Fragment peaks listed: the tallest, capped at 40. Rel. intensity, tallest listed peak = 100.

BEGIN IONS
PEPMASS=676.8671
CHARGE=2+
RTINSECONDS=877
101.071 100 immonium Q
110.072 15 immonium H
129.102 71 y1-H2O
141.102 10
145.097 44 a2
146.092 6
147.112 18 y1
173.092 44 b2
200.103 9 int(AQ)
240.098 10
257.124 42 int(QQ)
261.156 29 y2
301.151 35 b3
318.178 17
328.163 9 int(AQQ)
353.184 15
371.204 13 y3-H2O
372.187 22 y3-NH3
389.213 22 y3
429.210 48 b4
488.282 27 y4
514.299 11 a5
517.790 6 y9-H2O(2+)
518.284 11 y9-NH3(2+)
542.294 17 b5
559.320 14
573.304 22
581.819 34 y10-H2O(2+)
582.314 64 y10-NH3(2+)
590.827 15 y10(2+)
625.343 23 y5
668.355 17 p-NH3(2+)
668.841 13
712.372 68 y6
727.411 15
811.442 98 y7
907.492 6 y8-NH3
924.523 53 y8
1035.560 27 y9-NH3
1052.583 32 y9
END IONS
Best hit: TAQQIVSHVQNK
Confidence: 99%
Also possible: -
PTMs: none
Calculated mass: 1351.7208 Da
Share of listed intensity explained: 89%
Backbone bonds with an ion: 10 of 11
Protein match: Constitutive coactivator of PPAR-gamma-like protein 1 (FAM120A, Q9NZB2)
Taxon: Homo sapiens
Observed mass: 1351.720 Da

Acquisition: Sample source (organism): Homo sapiens. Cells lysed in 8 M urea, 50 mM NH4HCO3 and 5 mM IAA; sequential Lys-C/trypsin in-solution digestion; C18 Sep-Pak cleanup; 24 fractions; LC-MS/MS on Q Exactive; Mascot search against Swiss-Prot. Experimental condition: run type: fraction series; strain: Hep3B; material: cells; health: hepatocellular carcinoma; method: Q Exactive, data-dependent LC-MS/MS; fraction: fraction 4. Spectra were acquired by HCD fragmentation.